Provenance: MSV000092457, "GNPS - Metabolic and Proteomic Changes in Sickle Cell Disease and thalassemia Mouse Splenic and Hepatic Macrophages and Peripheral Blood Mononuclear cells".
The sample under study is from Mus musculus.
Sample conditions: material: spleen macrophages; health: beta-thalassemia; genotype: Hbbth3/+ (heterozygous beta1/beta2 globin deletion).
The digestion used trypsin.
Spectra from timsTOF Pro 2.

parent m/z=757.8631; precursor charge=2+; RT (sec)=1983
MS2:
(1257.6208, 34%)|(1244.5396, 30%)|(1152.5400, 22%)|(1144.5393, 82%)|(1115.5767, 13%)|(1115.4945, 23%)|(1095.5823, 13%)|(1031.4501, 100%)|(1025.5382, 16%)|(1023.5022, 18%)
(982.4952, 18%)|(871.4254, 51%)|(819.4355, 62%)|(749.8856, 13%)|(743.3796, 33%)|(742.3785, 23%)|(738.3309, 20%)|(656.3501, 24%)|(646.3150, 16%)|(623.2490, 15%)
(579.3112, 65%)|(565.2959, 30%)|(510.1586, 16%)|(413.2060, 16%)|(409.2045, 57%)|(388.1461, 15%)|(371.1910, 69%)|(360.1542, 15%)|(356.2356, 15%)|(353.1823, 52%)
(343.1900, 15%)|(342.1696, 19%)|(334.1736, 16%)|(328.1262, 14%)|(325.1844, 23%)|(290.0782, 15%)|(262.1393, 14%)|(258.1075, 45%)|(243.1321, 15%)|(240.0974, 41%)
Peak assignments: 262.1393 y2; 409.2045 y3; 579.3112 y5; 742.3785 y6; 871.4254 y7; 1031.4501 y8; 1144.5393 y9; 1257.6208 y10; 258.1075 b2; 371.1910 b3; 240.0974 b2-H2O; 353.1823 b3-H2O; 290.0782 internal-C[+57.0215]E; 334.1736 internal-YGL
Call: EQLIC[+57.0215]EYGLFDK
Confidence: 0.99
Modified residues: carbamidomethylation on C5; Formula: C68H103N15O22S; Calculated monoisotopic mass: 1513.7123 Da; Error: -0.4 ppm; Intensity explained: 56%; Bonds covered: 8 of 11; From protein: Polyunsaturated fatty acid 5-lipoxygenase (Alox5, P48999); Protein positions: 413-424; Neutral mass: 1513.712 Da